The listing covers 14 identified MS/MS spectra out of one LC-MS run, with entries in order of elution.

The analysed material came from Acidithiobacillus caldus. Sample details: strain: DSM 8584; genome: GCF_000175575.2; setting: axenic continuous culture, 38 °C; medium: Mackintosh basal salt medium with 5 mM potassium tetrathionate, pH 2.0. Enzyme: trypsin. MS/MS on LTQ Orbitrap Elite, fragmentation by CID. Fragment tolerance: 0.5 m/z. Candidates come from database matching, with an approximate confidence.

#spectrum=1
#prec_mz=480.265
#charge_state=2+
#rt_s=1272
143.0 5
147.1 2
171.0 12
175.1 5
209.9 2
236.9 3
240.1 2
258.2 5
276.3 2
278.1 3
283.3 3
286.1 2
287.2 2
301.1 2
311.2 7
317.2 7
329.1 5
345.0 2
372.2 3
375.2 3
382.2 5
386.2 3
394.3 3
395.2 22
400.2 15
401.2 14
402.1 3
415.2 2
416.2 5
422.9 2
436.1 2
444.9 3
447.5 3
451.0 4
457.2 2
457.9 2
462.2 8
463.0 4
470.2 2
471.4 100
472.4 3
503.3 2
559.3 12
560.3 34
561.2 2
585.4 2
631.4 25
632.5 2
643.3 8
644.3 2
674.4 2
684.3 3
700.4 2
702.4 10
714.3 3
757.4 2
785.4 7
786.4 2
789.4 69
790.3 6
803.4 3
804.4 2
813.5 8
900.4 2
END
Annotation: 147.1: y1 | 276.3: y2 | 375.2: y3 | 503.3: y4 | 560.3: y5 | 631.4: y6 | 702.4: y7 | 789.4: y8 | 395.2: y8 2+ | 171.0: b2 | 329.1: b4 | 400.2: b5 | 813.5: b9 | 240.1: b3-H2O | 311.2: b4-H2O | 382.2: b5-H2O | 785.4: a9 | 471.4: prec-H2O 2+ | 561.2: y5 isotope | 632.5: y6 isotope | 790.3: y8 isotope
Possible identities:
  AVSAAGQVEK: secure
Calculated monoisotopic mass: 958.5084 Da; Precursor neutral mass: 958.515 Da

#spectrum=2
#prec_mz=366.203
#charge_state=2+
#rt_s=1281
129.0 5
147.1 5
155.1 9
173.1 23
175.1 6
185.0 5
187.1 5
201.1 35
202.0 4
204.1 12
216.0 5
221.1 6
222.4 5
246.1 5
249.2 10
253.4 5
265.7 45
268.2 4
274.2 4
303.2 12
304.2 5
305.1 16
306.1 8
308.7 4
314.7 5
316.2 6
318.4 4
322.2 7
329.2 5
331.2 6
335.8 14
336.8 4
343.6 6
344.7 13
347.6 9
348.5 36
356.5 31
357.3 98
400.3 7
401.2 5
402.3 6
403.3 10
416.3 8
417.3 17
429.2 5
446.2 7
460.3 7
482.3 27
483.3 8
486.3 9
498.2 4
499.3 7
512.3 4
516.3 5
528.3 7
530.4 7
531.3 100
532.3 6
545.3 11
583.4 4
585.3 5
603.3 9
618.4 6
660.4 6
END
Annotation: 147.1: y1 | 204.1: y2 | 303.2: y3 | 416.3: y4 | 531.3: y5 | 660.4: y6 | 201.1: b2 | 316.2: b3 | 429.2: b4 | 528.3: b5 | 585.3: b6 | 187.1: y2-NH3 | 173.1: a2 | 357.3: prec-H2O 2+ | 532.3: y5 isotope
Possible identities:
  AEDIVGK: secure
Calculated monoisotopic mass: 730.3861 Da; Precursor neutral mass: 730.391 Da

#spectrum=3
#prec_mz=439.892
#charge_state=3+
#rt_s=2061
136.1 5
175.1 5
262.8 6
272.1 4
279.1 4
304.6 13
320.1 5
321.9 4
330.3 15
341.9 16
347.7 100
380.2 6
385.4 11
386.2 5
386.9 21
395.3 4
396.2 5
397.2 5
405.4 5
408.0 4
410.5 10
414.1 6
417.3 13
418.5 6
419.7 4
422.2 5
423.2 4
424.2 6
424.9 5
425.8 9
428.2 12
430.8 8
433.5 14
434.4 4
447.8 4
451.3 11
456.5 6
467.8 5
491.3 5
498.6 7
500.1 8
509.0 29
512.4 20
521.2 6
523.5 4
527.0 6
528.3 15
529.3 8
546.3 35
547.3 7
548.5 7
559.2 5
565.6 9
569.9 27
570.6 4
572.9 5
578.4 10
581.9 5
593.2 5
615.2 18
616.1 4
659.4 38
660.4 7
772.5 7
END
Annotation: 175.1: y1 | 417.3: y3 | 546.3: y4 | 528.3: b4 | 330.3: y5 2+ or b5 2+ | 386.9: b6 2+ or y6-H2O 2+ | 451.3: b7 2+ or y7-H2O 2+ | 659.4: y5 or b5 | 547.3: y4 isotope
Possible identities:
  RIEEMLENQR: secure
Calculated monoisotopic mass: 1316.6507 Da; Precursor neutral mass: 1316.654 Da

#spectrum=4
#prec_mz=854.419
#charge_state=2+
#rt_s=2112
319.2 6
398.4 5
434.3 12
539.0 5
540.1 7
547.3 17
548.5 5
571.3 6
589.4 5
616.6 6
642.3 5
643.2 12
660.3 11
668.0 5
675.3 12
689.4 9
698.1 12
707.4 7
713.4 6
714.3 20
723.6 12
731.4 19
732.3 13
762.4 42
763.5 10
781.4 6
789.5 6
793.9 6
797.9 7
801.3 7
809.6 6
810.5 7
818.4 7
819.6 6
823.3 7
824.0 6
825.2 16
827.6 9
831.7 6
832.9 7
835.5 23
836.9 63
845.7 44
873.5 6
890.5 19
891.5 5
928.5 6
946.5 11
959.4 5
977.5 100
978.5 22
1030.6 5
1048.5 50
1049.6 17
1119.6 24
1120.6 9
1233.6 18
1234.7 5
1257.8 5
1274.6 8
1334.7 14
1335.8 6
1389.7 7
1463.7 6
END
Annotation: 319.2: y3 | 434.3: y4 | 547.3: y5 | 675.3: y6 | 762.4: y7 | 890.5: y8 | 977.5: y9 | 1048.5: y10 | 1119.6: y11 | 1233.6: y12 | 1334.7: y13 | 668.0: y13 2+ | 1463.7: y14 | 797.9: y15 2+ | 589.4: b5 | 660.3: b6 | 731.4: b7 | 818.4: b8 | 946.5: b9 | 1274.6: b12 | 1389.7: b13 | 873.5: y8-NH3 | 1030.6: y10-H2O | 571.3: b5-H2O | 642.3: b6-H2O | 643.2: b6-NH3 | 713.4: b7-H2O | 714.3: b7-NH3 | 801.3: b8-NH3 | 928.5: b9-H2O | 845.7: prec-H2O 2+ | 548.5: y5 isotope | 763.5: y7 isotope | 891.5: y8 isotope | 978.5: y9 isotope | 1049.6: y10 isotope | 1120.6: y11 isotope | 1234.7: y12 isotope | 1335.8: y13 isotope
Possible identities:
  LMETNAASQSQLDTAK: secure
Calculated monoisotopic mass: 1706.8145 Da; Precursor neutral mass: 1706.823 Da

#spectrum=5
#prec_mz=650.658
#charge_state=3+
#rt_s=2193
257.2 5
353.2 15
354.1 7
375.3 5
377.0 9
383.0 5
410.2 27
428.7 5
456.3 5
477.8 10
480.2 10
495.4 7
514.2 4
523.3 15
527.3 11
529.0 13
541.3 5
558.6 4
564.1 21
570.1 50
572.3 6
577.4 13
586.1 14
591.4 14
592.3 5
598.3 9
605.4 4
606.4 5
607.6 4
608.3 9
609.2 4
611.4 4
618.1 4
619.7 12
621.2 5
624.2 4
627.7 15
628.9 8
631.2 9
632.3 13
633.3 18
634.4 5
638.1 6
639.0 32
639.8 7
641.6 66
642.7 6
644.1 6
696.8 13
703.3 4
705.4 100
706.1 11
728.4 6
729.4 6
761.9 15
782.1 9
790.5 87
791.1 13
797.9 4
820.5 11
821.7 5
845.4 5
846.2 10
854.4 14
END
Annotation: 477.8: y8 2+ | 527.3: y9 2+ | 591.4: y10 2+ | 705.4: y12 2+ | 761.9: y13 2+ | 790.5: y14 2+ | 570.1: y15 3+ | 541.3: b5 | 631.2: b11 2+ | 353.2: b3-H2O | 410.2: b4-H2O | 523.3: b5-H2O
Possible identities:
  ELQGLNNQVHQEAMNPK: secure
Calculated monoisotopic mass: 1948.9425 Da; Precursor neutral mass: 1948.952 Da

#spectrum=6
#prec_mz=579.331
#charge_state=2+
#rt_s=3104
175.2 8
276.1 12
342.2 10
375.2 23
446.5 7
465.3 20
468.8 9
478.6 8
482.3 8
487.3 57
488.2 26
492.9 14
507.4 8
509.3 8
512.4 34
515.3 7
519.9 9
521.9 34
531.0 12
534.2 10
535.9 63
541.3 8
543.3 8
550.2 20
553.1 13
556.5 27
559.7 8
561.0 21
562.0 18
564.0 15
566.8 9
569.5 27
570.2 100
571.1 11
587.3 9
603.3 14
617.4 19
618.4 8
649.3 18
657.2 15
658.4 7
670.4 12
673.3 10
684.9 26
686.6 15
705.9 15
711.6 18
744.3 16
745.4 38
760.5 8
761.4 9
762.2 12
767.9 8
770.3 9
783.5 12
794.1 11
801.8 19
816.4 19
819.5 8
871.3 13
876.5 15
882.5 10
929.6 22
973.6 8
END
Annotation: 175.2: y1 | 276.1: y2 | 375.2: y3 | 617.4: y5 | 745.4: y6 | 816.4: y7 | 929.6: y8 | 465.3: y8 2+ | 342.2: b3 | 541.3: b5 | 670.4: b6 | 783.5: b7 | 882.5: b8 | 570.2: prec-H2O 2+ | 618.4: y5 isotope
Possible identities:
  LDLAQELVTR: secure
Calculated monoisotopic mass: 1156.6452 Da; Precursor neutral mass: 1156.647 Da

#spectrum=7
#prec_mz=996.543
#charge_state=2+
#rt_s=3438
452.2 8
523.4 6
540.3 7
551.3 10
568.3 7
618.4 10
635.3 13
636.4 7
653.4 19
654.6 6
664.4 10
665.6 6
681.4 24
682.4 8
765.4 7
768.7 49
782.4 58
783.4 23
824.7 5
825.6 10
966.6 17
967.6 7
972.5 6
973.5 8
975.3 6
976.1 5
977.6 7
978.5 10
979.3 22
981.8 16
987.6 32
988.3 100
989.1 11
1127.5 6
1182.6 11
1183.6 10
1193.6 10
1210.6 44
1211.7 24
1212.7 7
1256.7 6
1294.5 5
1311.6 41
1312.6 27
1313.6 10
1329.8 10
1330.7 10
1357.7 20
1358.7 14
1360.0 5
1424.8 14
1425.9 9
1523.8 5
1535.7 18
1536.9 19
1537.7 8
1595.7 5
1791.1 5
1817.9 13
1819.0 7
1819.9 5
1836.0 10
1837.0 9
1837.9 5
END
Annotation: 635.3: y5 | 782.4: y6 | 1127.5: y9 | 1311.6: y11 | 1424.8: y12 | 1523.8: y13 | 1836.0: y17 | 568.3: b6 | 681.4: b7 | 1210.6: b12 | 1357.7: b13 | 1817.9: b17 | 618.4: y5-NH3 | 765.4: y6-NH3 | 1294.5: y11-NH3 | 452.2: b5-NH3 | 551.3: b6-NH3 | 664.4: b7-NH3 | 977.6: b10-NH3 | 1193.6: b12-NH3 | 540.3: a6 | 653.4: a7 | 1182.6: a12 | 987.6: prec-H2O 2+ | 988.3: prec-NH3 2+ | 636.4: y5 isotope | 665.6: b7-NH3 isotope | 682.4: b7 isotope | 783.4: y6 isotope | 1211.7: b12 isotope | 1312.6: y11 isotope | 1358.7: b13 isotope | 1425.9: y12 isotope | 1819.0: b17 isotope | 1837.0: y17 isotope
Possible identities:
  RAVAAVLPSESEFPYSLR: probable
Calculated monoisotopic mass: 1991.0476 Da; Precursor neutral mass: 1991.071 Da

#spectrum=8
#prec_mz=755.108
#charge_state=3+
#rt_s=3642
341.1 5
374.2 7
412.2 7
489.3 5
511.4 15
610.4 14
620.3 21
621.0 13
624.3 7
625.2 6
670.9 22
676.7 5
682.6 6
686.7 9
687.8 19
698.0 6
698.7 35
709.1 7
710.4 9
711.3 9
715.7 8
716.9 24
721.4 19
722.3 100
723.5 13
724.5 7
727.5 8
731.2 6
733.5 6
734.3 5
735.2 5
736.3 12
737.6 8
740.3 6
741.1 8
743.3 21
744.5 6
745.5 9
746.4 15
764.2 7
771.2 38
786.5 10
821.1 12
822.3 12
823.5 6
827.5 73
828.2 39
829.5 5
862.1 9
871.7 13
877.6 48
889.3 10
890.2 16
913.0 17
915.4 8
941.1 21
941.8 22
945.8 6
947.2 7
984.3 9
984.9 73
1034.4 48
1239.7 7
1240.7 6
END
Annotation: 374.2: y3 | 489.3: y4 | 715.7: y6 | 786.5: y7 | 1239.7: y11 | 620.3: y11 2+ | 670.9: y12 2+ | 721.4: y13 2+ | 771.2: y14 2+ | 827.5: y15 2+ | 913.0: y17 2+ | 941.1: y18 2+ | 984.9: y19 2+ | 1034.4: y20 2+ | 722.3: y21 3+ | 511.4: b6 | 610.4: b7 | 945.8: b19 2+ | 1240.7: y11 isotope
Possible identities:
  VPVSGAVIVTTPQDIALLDARK: secure
Calculated monoisotopic mass: 2262.2947 Da; Precursor neutral mass: 2262.302 Da

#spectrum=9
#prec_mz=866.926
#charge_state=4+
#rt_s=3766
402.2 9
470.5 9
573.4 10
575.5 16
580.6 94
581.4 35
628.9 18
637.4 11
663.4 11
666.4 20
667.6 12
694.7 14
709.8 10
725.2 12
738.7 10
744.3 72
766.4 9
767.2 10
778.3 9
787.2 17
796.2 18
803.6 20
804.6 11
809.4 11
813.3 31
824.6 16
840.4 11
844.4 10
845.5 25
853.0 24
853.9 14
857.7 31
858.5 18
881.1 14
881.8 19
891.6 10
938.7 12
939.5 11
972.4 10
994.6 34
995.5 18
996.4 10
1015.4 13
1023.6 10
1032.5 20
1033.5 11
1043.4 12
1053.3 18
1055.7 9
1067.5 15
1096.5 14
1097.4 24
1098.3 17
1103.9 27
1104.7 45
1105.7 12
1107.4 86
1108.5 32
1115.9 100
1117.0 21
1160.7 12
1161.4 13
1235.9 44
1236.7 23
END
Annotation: 666.4: y5 | 803.6: y6 | 1032.5: y8 | 881.1: y15 2+ | 1067.5: y19 2+ | 1115.9: y20 2+ | 744.3: y20 3+ | 580.6: b5 | 994.6: b8 | 1235.9: b10 | 881.8: b16 2+ | 1160.7: b21 2+ | 581.4: b5 isotope | 804.6: y6 isotope | 995.5: b8 isotope | 1033.5: y8 isotope | 1236.7: b10 isotope
Possible identities:
  SEYTVREELKPSGLDGISDDQINDHWGLYK: secure
Calculated monoisotopic mass: 3463.6532 Da; Precursor neutral mass: 3463.675 Da

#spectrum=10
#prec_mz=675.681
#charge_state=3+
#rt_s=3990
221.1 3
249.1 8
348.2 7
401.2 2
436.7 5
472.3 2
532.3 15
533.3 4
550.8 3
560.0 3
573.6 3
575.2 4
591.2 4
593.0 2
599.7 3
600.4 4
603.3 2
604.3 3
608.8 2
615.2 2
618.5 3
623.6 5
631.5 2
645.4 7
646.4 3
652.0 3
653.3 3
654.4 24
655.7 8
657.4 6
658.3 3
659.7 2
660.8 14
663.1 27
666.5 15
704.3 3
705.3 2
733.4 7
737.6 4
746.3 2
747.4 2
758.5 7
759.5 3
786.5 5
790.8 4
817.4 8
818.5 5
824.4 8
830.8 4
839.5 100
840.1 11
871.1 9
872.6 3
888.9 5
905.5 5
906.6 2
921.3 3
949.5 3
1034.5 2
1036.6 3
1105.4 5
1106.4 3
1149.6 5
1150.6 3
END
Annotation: 591.2: y4 | 872.6: y7 | 550.8: y9 2+ | 652.0: y11 2+ | 733.4: y12 2+ | 839.5: y14 2+ | 249.1: b2 | 348.2: b3 | 645.4: y5-NH3 | 221.1: a2 | 532.3: a5 | 646.4: y5-NH3 isotope
Possible identities:
  (-17.03)-QHVPDYSDLDIPAFLRR: secure
Calculated monoisotopic mass: 2024.0116 Da; Precursor neutral mass: 2024.021 Da

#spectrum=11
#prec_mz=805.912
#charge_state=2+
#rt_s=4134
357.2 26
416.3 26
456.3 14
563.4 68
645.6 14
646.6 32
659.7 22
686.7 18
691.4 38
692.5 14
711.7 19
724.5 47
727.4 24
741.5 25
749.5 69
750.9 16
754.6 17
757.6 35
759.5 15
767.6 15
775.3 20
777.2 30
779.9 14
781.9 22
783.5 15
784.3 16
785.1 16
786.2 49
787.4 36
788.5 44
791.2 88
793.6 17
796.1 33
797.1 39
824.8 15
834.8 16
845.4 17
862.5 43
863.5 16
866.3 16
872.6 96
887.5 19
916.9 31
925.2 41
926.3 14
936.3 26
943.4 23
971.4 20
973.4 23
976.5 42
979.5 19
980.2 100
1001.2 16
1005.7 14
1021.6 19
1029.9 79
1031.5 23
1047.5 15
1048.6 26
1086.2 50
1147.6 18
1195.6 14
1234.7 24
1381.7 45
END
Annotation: 416.3: y3 | 563.4: y4 | 749.5: y5 | 862.5: y6 | 976.5: y7 | 1147.6: y9 | 1234.7: y10 | 1381.7: y11 | 691.4: y11 2+ | 1048.6: b9 | 1195.6: b10 | 845.4: b8-NH3 | 1031.5: b9-NH3 | 797.1: prec-H2O 2+ | 863.5: y6 isotope
Possible identities:
  TQFSGNNLWFIQR: secure
Calculated monoisotopic mass: 1609.8001 Da; Precursor neutral mass: 1609.809 Da

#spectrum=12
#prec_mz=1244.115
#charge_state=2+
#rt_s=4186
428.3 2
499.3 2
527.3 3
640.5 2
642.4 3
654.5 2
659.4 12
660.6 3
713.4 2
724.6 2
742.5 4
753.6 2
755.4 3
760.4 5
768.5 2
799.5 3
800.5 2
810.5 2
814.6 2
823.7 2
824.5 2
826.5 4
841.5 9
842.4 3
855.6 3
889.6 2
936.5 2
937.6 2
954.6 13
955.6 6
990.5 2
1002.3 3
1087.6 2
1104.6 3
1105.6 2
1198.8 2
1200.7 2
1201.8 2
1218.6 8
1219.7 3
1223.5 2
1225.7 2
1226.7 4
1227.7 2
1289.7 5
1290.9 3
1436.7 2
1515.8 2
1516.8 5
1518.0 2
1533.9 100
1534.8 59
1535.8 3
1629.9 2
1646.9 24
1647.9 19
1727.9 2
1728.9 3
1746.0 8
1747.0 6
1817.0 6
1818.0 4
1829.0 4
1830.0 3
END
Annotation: 659.4: y6 | 760.4: y7 | 889.6: y8 | 990.5: y9 | 1104.6: y10 | 1218.6: y11 | 1289.7: y12 | 1533.9: y14 | 1646.9: y15 | 1746.0: y16 | 1817.0: y17 | 1002.3: y18 2+ | 841.5: b8 | 954.6: b9 | 1198.8: b11 | 1829.0: b17 | 642.4: y6-NH3 | 1515.8: y14-H2O | 1516.8: y14-NH3 | 1629.9: y15-NH3 | 1728.9: y16-NH3 | 654.5: b6-NH3 | 824.5: b8-NH3 | 937.6: b9-NH3 | 660.6: y6 isotope | 842.4: b8 isotope | 955.6: b9 isotope | 1105.6: y10 isotope | 1219.7: y11 isotope | 1290.9: y12 isotope | 1518.0: y14-NH3 isotope | 1534.8: y14 isotope | 1647.9: y15 isotope | 1747.0: y16 isotope | 1818.0: y17 isotope | 1830.0: b17 isotope
Possible identities:
  AQDVAWAVLPFANNTETPMANAR: secure
Calculated monoisotopic mass: 2486.2012 Da; Precursor neutral mass: 2486.215 Da

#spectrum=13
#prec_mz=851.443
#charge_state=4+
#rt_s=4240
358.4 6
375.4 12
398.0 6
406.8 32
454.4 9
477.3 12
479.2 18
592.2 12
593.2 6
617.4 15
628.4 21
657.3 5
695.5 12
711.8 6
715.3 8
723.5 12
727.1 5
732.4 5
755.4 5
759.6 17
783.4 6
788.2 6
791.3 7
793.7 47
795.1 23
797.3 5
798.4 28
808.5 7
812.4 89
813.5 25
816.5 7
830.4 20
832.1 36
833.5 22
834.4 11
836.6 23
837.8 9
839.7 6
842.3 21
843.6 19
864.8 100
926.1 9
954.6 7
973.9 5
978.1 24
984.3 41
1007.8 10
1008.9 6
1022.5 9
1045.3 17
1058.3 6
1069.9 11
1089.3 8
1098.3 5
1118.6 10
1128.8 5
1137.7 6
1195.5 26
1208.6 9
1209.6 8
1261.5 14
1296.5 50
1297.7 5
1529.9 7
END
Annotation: 628.4: y5 | 715.3: y6 | 358.4: y6 2+ | 812.4: y7 | 406.8: y7 2+ | 617.4: y17 3+ | 1098.3: y20 2+ | 732.4: y20 3+ | 984.3: y27 3+ | 1007.8: y28 3+ | 454.4: b5 | 1022.5: b11 | 1208.6: b12 | 842.3: b16 2+ | 1118.6: b21 2+ | 1195.5: b23 2+ | 1296.5: b25 2+ | 1089.3: y20-H2O 2+ | 813.5: y7 isotope | 1209.6: b12 isotope
Possible identities:
  ITPAAPGEEGVWPTFETIKPLPGMAPSPDQLR: probable
Calculated monoisotopic mass: 3401.7330 Da; Precursor neutral mass: 3401.743 Da

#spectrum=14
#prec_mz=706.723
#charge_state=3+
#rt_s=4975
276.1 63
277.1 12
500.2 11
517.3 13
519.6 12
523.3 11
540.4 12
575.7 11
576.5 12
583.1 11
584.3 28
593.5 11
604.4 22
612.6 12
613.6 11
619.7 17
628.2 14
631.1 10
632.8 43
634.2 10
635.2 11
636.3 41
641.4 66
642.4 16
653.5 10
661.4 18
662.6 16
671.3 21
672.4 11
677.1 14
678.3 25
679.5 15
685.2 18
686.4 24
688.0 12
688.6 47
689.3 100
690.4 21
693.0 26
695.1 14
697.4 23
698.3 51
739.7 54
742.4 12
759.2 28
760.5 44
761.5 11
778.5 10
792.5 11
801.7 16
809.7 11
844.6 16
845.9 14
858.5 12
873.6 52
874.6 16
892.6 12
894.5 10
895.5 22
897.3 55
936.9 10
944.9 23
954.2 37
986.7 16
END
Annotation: 584.3: y5 | 641.4: y6 | 742.4: y7 | 500.2: b5 | 575.7: b11 2+ | 632.8: b12 2+ | 689.3: b13 2+ | 739.7: b14 2+ | 986.7: b19 2+ | 642.4: y6 isotope
Possible identities:
  ADNQAPDLVIILITGPENPK: probable
Calculated monoisotopic mass: 2117.1368 Da; Precursor neutral mass: 2117.147 Da